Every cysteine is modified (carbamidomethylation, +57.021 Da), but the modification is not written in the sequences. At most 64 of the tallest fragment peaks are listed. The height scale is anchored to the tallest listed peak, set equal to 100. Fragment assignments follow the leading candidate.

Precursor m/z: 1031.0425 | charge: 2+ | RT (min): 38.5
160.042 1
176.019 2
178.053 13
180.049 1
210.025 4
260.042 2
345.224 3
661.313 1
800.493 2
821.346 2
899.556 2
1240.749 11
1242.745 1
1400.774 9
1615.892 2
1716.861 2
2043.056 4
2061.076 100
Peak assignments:
- 345.22: y3
- 800.49: y7
- 899.56: y8
- 1240.75: y11
- 1400.77: y12
- 1615.89: y14
- 661.31: b7
- 821.35: b8
- 1716.86: b16
- 2061.08: p
Peptide candidates:
1) TGTGESKCPLMVKVLDAVR [highly likely, 90%]
Precursor mass error: -2.6 ppm
Bond coverage: 6 of 18
Source protein: Transthyretin (TTR, P02766)
Protein positions: 23-41
Measured neutral mass: 2060.070 Da
Order not shown by the fragments: T1-E5, S6-K7, P9-M11, K13-D16, A17-R19

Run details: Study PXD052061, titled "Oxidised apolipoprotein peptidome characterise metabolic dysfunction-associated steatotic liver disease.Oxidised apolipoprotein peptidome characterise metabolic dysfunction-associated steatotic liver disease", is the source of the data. Taxonomy: Homo sapiens. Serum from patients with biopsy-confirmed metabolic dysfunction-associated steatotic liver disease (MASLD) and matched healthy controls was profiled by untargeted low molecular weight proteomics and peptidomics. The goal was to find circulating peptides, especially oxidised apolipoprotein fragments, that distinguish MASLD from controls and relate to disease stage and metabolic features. Sample conditions: material: serum. The peptides were analyzed without enzymatic digestion. These spectra were measured on Q Exactive.